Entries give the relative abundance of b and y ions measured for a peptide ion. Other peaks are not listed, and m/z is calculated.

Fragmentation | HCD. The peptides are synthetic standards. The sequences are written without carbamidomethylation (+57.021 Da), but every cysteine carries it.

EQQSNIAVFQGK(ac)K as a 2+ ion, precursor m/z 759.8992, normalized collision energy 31
147.113|8.0% y1
258.108|20.0% b2
317.218|13.0% y2
374.240|40.0% y3
386.167|5.0% b3
502.298|20.0% y4
649.367|81.0% y5
700.326|2.0% b6
748.435|46.0% y6
771.363|2.0% b7
819.472|100.0% y7
932.556|28.0% y8
1046.599|28.0% y9
1133.631|46.0% y10
1261.690|18.0% y11

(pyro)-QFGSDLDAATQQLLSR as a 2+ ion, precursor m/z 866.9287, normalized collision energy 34
175.119|26.0% y1
259.108|63.0% b2
262.151|61.0% y2
316.129|32.0% b3
375.235|42.0% y3
403.161|25.0% b4
488.319|29.0% y4
518.188|76.0% b5
616.378|31.0% y5
631.272|19.0% b6
744.436|32.0% y6
746.299|22.0% b7
817.336|12.0% b8
845.484|88.0% y7
888.373|5.0% b9
916.521|89.0% y8
987.558|82.0% y9
989.421|2.0% b10
1102.585|100.0% y10
1215.669|19.0% y11
1245.538|2.0% b12
1330.696|7.0% y12
1358.622|2.0% b13

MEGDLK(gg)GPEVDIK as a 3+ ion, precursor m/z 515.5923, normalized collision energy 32
147.113|22.0% y1
260.197|46.0% y2
261.090|25.0% b2
318.112|3.0% b3
350.697|7.0% y6++
375.224|12.0% y3
379.208|2.0% y7++
433.139|13.0% b4
474.292|11.0% y4
500.277|10.0% y8++
546.223|7.0% b5
556.819|7.0% y9++
603.335|7.0% y5
614.333|4.0% y10++
642.843|4.0% y11++
700.388|33.0% y6
707.365|2.0% y12++
757.409|100.0% y7
999.547|11.0% y8
1112.631|2.0% y9

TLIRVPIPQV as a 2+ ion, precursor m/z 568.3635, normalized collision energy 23
215.139|6.0% b2
246.145|1.0% y2
343.198|67.0% y3
397.268|2.0% b7++
445.795|6.0% b8++
484.324|1.0% b4
509.824|10.0% b9++
553.334|3.0% y5
583.393|5.0% b5
793.529|100.0% b7
808.504|2.0% y7
921.588|9.0% y8
1018.641|2.0% b9

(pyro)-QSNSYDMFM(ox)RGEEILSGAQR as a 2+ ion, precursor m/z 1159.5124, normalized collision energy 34
175.119|100.0% y1
303.178|14.0% y2
313.114|12.0% b3
374.215|13.0% y3
400.146|46.0% b4
431.236|28.0% y4
518.268|43.0% y5
563.210|16.0% b5
608.326|36.0% y11++
631.352|40.0% y6
678.237|62.0% b6
744.436|46.0% y7
809.277|18.0% b7
820.898|72.0% y14++
873.479|34.0% y8
1002.521|10.0% y9
1059.543|89.0% y10
1103.996|8.0% y19++